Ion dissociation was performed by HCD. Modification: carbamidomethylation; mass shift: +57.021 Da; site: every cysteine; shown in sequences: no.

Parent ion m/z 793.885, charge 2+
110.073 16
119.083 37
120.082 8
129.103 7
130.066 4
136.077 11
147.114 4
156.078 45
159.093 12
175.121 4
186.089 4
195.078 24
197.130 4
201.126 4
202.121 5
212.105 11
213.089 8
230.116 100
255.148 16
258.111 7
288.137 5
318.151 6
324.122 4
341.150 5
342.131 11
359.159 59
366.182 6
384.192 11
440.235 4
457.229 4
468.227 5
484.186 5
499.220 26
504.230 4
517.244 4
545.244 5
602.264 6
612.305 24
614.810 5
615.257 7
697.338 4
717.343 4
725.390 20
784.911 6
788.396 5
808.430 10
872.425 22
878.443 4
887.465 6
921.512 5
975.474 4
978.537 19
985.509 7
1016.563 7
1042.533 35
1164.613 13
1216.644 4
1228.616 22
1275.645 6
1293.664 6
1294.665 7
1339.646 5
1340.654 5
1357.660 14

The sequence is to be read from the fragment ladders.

At charge 2+, a precursor m/z of 793.885 gives a neutral mass of 1585.755 Da.

y ions, from the C-terminus, starting at water plus a proton (19.018):
y1 156.078: +137.060 = H
y2 255.148: +99.070 = V
y3 384.192: +129.044 = E
y4 499.220: +115.028 = D
y5 612.305: +113.085 = L/I
y6 725.390: +113.085 = L/I
y7 872.425: +147.035 = M(+15.99)
y8 985.509: +113.084 = L/I
y9 1042.533: +57.024 = G
y10 1228.616: +186.083 = W
y11 1357.660: +129.044 = E
Delta mass, final y ion to intact peptide (MH+): 229.10 = perhaps Q + T (order unknown)

Start at 1.007 (a proton) and follow the b series from the N-terminus:
b2 230.116: +229.109 = perhaps Q + T (order unknown)
b3 359.159: +129.043 = E
b4 545.244: +186.085 = W
b5 602.264: +57.020 = G
b? 975.474: +373.210 = an unread stretch

These singly charged ions give only part of the sequence: {229.109}EWGLM(+15.99)LLDEVH. L stands for leucine or isoleucine, which have the same mass.

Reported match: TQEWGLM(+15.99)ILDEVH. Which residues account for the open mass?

TQ weighs 229.106, for the gap of 229.109.
Whole peptide: calculated 1585.745 Da, measured 1585.755.

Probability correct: 99%
Annotation: 110.073 -> Imm-H | 156.078 -> y1 | 159.093 -> Imm-W | 202.121 -> a2 | 212.105 -> b2-H2O | 213.089 -> b2-NH3 | 230.116 -> b2 | 255.148 -> y2 | 258.111 -> int(QE) | 318.151 -> int(GLM(+15.99)) | 341.150 -> b3-H2O | 342.131 -> b3-NH3 | 359.159 -> b3 | 366.182 -> y3-H2O | 384.192 -> y3 | 499.220 -> y4 | 504.230 -> int(WGLM(+15.99)) | 517.244 -> a4 | 545.244 -> b4 | 602.264 -> b5 | 612.305 -> y5 | 614.810 -> y10++ | 697.338 -> b6-H2O | 725.390 -> y6 | 808.430 -> y7-CH4SO | 872.425 -> y7 | 921.512 -> y8-CH4SO | 975.474 -> b8 | 978.537 -> y9-CH4SO | 985.509 -> y8 | 1042.533 -> y9 | 1164.613 -> y10-CH4SO | 1228.616 -> y10 | 1293.664 -> y11-CH4SO | 1294.665 -> y11-CH4SO M+1 | 1339.646 -> y11-H2O | 1340.654 -> y11-H2O M+1 | 1357.660 -> y11